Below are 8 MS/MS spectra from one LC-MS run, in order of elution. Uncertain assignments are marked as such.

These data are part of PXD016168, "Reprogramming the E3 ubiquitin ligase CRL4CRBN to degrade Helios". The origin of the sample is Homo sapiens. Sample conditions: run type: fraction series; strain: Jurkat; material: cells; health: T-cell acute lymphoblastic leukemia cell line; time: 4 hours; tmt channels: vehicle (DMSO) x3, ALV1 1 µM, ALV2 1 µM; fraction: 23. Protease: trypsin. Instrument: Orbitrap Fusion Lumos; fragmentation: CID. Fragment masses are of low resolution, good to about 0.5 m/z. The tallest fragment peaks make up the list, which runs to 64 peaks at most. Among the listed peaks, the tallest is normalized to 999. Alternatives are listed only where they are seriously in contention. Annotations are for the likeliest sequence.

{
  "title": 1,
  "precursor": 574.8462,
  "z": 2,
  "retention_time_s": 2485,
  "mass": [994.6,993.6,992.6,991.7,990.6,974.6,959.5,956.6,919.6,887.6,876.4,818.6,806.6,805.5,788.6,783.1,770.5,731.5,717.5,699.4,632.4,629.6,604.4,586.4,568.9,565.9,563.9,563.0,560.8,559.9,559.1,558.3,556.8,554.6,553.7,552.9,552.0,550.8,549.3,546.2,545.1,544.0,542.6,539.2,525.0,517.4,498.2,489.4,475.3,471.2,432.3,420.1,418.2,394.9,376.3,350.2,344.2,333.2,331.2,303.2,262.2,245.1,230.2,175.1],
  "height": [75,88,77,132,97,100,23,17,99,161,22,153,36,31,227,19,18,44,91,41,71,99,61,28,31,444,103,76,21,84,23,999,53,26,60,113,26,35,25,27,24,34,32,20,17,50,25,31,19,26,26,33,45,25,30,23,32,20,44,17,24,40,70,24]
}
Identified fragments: parent-H2O²⁺ 565.9, b(6) 788.6, b(7) 887.6, y(8) 818.6, b(8) 974.6, b(5) 717.5, y(6) 632.4, b(4) 604.4, b(3) 517.4, b(2) 418.2, y(7) 731.5, b(1) 331.2, b(5)-H2O 699.4, y(2)-NH3 245.1, y(3)-NH3 344.2, a(3) 489.4, b(4)-H2O 586.4, y(4) 432.3, y(1) 175.1, y(2) 262.2, b(6)-H2O 770.5, b(8)-H2O 956.6, a(1) 303.2
Plausible peptides:
* [TMT6plex]-TSVSLAVSR | near certain
Modified residues: a TMT 6/10/11-plex tag on the N-terminus
Monoisotopic mass: 1147.6764 Da
Bonds covered: 8 of 8
Observed mass: 1147.678 Da

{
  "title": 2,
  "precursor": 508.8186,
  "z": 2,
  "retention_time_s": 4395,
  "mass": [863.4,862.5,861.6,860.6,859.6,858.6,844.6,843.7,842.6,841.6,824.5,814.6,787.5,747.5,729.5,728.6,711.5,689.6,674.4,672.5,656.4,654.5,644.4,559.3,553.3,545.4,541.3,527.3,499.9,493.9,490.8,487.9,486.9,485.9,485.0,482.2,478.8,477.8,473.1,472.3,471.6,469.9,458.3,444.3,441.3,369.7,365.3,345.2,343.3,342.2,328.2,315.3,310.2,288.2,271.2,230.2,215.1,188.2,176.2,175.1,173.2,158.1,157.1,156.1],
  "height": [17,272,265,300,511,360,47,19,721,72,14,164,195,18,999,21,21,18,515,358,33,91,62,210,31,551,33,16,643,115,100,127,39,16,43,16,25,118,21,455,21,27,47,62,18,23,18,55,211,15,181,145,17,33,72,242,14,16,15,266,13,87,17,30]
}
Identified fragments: b(5) 729.5, b(6) 842.6, parent-H2O²⁺ 499.9, y(5) 545.4, y(6) 674.4, b(2) 472.3, b(4) 672.5, y(1) 175.1, b(1) 343.3, b(3) 559.3, y(3)-NH3 328.2, a(6) 814.6, a(1) 315.3, b(4)-H2O 654.5, y(1)-NH3 158.1, y(2)-NH3 271.2, a(4) 644.4, a(2) 444.3, y(3) 345.2, y(4) 458.3, b(3)-H2O 541.3, y(2) 288.2, y(6)-H2O 656.4, b(2) iso1 473.1, b(5)-H2O 711.5, b(6) iso1 843.7
Plausible peptides:
* [TMT6plex]-IESLGLR | very likely
Modified residues: a TMT 6/10/11-plex tag on the N-terminus
Monoisotopic mass: 1015.6229 Da
Bonds covered: 6 of 6
Observed mass: 1015.623 Da

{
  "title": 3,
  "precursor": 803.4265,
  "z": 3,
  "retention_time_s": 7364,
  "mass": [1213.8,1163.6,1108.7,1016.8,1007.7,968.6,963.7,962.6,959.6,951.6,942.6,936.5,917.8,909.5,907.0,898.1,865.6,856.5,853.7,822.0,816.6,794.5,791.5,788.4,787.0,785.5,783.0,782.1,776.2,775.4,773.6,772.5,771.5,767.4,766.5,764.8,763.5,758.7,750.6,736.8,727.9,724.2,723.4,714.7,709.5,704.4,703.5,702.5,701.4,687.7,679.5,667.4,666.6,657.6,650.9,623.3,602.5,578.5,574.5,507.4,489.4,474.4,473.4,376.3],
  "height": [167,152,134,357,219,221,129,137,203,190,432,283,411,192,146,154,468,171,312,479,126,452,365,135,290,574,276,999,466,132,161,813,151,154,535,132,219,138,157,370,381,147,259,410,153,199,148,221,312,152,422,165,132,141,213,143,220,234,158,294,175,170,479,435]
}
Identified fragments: b(11)²⁺ 772.5, y(5) 766.5, b(12)²⁺ 822.0, y(6) 865.6, y(1) 376.3, b(15)-H2O²⁺ 942.6, y(4) 679.5, b(10)-H2O²⁺ 727.9, b(10)²⁺ 736.8, b(9)²⁺ 701.4, y(2) 507.4, y(7) 936.5, y(3) 578.5, a(3) 602.5, y(8) 1007.7, b(11)-H2O²⁺ 763.5, b(8)²⁺ 650.9, b(15)²⁺ 951.6, b(13)-H2O²⁺ 856.5, y(5) iso1 767.4, b(7) 1163.6, b(14)-H2O²⁺ 907.0, y(10)²⁺ 623.3, y(9) 1108.7
Plausible peptides:
* [TMT6plex]-WLTQEEFHTAAVSTAMK[TMT6plex] | near certain
Modified residues: a TMT 6/10/11-plex tag on the N-terminus and a TMT 6/10/11-plex tag on K17
Monoisotopic mass: 2407.2612 Da
Bonds covered: 10 of 16
Observed mass: 2407.258 Da

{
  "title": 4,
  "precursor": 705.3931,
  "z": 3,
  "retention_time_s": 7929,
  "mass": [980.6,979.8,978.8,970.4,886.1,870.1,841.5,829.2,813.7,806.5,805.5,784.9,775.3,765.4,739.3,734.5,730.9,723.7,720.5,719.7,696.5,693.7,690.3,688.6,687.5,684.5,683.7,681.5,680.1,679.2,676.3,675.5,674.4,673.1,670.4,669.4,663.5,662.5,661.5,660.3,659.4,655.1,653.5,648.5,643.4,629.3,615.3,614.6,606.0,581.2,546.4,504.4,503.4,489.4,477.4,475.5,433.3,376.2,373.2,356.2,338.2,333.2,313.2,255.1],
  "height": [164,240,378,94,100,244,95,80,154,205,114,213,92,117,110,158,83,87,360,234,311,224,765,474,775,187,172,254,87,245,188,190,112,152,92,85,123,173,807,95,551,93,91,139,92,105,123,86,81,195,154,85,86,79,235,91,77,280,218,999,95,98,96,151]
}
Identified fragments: no ion series assigned
Plausible peptides: not identified
Observed mass: 2113.157 Da

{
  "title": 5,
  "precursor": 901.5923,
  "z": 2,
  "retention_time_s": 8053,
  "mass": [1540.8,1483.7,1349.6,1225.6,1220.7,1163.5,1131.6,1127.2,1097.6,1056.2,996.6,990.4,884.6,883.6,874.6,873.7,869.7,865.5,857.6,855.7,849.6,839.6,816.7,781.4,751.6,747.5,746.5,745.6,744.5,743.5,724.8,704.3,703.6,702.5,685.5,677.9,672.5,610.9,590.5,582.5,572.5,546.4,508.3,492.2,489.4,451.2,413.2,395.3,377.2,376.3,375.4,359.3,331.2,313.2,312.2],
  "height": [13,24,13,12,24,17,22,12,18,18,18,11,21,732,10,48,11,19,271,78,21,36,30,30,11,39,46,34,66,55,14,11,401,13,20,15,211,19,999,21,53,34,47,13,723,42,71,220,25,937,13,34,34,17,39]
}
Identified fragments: no ion series assigned
Plausible peptides: not identified
Observed mass: 1801.170 Da

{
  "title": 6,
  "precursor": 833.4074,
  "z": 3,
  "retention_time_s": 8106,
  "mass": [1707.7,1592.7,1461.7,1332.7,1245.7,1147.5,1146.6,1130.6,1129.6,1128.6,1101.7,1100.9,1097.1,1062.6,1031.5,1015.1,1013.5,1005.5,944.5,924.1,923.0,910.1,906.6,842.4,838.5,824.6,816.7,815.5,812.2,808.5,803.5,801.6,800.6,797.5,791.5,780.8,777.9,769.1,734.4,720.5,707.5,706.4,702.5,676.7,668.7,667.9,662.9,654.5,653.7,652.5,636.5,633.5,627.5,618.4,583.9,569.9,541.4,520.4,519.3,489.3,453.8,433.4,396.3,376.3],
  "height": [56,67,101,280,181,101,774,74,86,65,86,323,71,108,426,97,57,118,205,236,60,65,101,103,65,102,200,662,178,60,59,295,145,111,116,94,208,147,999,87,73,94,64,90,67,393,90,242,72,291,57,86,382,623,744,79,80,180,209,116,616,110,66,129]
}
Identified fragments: no ion series assigned
Plausible peptides: unassigned
Observed mass: 2497.200 Da

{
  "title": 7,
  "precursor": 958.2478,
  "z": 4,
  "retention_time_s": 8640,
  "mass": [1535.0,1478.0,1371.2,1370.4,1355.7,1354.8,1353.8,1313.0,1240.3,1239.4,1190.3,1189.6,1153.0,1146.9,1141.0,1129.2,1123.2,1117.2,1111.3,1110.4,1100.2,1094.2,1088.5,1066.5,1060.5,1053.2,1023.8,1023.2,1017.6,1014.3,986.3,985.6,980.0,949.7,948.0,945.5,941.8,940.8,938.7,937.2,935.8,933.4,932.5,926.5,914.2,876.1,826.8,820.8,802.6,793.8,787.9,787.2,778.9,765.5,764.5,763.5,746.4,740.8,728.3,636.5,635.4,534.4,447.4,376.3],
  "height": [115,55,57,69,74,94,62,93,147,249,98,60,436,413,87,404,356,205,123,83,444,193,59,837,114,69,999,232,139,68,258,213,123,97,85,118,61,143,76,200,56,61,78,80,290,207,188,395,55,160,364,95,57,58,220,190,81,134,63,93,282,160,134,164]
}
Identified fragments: no ion series assigned
Plausible peptides: no peptide assigned
Observed mass: 3828.962 Da

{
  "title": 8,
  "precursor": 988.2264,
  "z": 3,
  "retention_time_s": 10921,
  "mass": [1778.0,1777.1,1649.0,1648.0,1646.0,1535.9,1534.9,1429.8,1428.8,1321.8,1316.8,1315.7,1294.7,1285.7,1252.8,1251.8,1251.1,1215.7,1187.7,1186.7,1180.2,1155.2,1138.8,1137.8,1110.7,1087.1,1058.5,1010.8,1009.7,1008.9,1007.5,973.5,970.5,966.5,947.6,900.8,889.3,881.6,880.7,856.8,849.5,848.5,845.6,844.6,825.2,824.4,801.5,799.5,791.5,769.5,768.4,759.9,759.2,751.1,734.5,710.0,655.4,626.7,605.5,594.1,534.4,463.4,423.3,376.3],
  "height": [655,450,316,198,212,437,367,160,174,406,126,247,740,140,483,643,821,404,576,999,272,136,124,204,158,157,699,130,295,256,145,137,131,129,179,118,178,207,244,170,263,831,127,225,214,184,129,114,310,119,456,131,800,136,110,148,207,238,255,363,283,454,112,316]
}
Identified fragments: no ion series assigned
Plausible peptides: no reliable match
Observed mass: 2961.657 Da